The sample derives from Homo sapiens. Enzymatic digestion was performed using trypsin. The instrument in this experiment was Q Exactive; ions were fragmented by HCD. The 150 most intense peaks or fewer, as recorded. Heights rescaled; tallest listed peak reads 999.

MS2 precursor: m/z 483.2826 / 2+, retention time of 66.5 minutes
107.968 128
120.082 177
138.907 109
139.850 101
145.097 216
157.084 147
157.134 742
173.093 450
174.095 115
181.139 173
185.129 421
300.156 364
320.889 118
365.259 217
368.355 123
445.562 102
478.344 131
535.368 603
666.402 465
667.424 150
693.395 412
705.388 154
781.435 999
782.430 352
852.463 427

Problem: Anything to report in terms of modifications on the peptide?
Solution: Yes, it is modified: a heavy SILAC label on R9.

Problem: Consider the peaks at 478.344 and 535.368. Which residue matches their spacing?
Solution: With a residue mass of 57.021, glycine (G) matches the gap of 57.024.

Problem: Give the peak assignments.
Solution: [(181.139, "y1 +R(+6.02)"), (365.259, "y3 +AI"), (478.344, "y4 +I"), (535.368, "y5 +G"), (666.402, "y6 +M"), (781.435, "y7 +D"), (852.463, "y8 +A"), (185.129, "b2 +LA"), (300.156, "b3 +D"), (157.134, "a2")]

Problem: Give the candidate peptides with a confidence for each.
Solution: LADMGIAIR(+6.02)
Conf.: very high, 99%
Alternative assignments: none in contention

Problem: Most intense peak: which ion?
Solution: m/z 781.435 is labelled y7, which refers to the last 7 residues (DMGIAIR), charge 1+.

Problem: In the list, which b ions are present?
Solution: b2 and b3.